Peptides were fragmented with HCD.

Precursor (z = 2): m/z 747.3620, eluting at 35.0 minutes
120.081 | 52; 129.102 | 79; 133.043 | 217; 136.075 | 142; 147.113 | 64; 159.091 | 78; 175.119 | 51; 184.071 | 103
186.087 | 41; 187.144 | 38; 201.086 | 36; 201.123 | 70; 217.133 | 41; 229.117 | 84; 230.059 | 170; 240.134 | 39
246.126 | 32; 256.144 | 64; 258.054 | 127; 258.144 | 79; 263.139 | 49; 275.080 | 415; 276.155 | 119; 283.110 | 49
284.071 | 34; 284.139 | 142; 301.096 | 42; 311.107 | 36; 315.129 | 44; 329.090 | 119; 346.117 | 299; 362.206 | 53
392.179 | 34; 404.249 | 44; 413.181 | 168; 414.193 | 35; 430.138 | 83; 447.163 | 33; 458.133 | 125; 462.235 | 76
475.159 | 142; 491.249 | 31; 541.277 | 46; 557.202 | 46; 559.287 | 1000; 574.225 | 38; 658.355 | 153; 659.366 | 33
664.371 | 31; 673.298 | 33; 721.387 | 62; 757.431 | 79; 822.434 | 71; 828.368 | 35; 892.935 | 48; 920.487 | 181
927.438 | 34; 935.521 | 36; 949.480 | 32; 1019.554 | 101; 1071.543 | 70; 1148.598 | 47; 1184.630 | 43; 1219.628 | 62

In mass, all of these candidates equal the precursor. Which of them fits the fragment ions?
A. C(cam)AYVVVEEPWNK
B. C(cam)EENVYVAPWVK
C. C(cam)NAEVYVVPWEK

C fits best.

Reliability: 0.99
Marked peaks: 129.102 (y1-H2O), 133.043 (a1), 136.075 (immonium Y), 147.113 (y1), 159.091 (immonium W), 186.087 (NA internal), 201.086 (AE internal), 201.123 (EV-CO internal), 229.117 (EV internal), 256.144 (PW-CO internal), 258.054 (b2-NH3), 258.144 (y2-H2O), 263.139 (VY internal), 275.080 (b2), 276.155 (y2), 284.139 (PW internal), 315.129 (NAE internal), 329.090 (b3-NH3), 346.117 (b3), 362.206 (VYV internal), 392.179 (EVY internal), 413.181 (PWE internal), 447.163 (a4), 458.133 (b4-NH3), 462.235 (y3), 475.159 (b4), 491.249 (EVYV internal), 541.277 (y4-H2O), 557.202 (b5-NH3), 559.287 (y4), 574.225 (b5), 658.355 (y5), 920.487 (y7), 1019.554 (y8), 1148.598 (y9), 1219.628 (y10)